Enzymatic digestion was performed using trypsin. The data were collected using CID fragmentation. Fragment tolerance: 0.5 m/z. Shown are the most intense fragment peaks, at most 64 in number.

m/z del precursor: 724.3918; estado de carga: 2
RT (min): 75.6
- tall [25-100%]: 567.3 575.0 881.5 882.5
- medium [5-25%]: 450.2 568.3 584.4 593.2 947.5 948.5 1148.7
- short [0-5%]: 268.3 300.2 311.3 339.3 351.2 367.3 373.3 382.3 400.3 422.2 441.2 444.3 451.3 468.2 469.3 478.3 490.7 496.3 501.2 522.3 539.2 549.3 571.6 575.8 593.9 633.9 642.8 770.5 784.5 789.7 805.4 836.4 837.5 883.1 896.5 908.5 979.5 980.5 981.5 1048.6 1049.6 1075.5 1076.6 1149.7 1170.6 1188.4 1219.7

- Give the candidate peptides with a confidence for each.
  VEAPAVPATPAAPEK
Posterior probability: 0.99
Competing matches: nothing close

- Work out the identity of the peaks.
  373.3 (y3), 450.2 (b5-H2O), 451.3 (b5-H2O M+1), 468.2 (b5), 469.3 (b5 M+1), 539.2 (a6), 567.3 (b6), 568.3 (b6 M+1), 575.0 (y12 2+), 836.4 (b9), 837.5 (b9 M+1), 881.5 (y9), 882.5 (y9 M+1), 980.5 (y10), 981.5 (y10 M+1), 1075.5 (b12), 1076.6 (b12 M+1), 1148.7 (y12), 1149.7 (y12 M+1)

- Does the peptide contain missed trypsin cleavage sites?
  None.

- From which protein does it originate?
  Probable O-linked GlcNAc transferase (Bd3840, Q6MGT2, Bdellovibrio bacteriovorus), residues 84 to 98.